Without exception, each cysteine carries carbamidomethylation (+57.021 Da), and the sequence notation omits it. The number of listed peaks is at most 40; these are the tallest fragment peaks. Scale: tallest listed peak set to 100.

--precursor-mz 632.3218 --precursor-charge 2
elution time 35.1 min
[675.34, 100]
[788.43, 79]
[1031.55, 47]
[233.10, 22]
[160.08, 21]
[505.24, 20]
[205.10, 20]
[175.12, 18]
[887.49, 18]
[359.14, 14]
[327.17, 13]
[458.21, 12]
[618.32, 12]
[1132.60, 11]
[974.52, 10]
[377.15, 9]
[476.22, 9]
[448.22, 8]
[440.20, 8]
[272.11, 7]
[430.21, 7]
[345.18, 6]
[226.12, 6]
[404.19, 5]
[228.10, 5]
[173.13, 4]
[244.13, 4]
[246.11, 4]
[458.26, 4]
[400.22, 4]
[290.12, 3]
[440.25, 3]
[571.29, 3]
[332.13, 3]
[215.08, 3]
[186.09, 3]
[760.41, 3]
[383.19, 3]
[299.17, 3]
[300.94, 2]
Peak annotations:
175.12: y1
205.10: a2
215.08: b2-H2O
226.12: GSV-H2O internal
228.10: TGS-H2O internal
233.10: b2
244.13: GSV internal
246.11: TGS internal
272.11: b3-H2O
290.12: b3
345.18: TGSV internal
359.14: b4-H2O
377.15: b4
404.19: y3
448.22: a5
458.21: b5-H2O
476.22: b5
505.24: y4
571.29: b6-H2O
618.32: y5
675.34: y6
788.43: y7
887.49: y8
974.52: y9
1031.55: y10
1132.60: y11
Candidates:
1. MTGSVIGLTNDR | 0.99
Calculated monoisotopic mass: 1262.6289 Da; Precursor error: +0.1 ppm; Matched intensity: 85%; Bonds covered: 10 of 11

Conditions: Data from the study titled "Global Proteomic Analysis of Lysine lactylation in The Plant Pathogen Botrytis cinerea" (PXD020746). Recorded for this sample: organism: Botrytis cinerea; strain: B05.10; material: mycelium; genotype: wild type; medium: YEPD; extract: anti-lactyllysine enriched tryptic peptides. Cleavage enzyme: trypsin. Fragmentation by HCD; spectra measured on Q Exactive HF.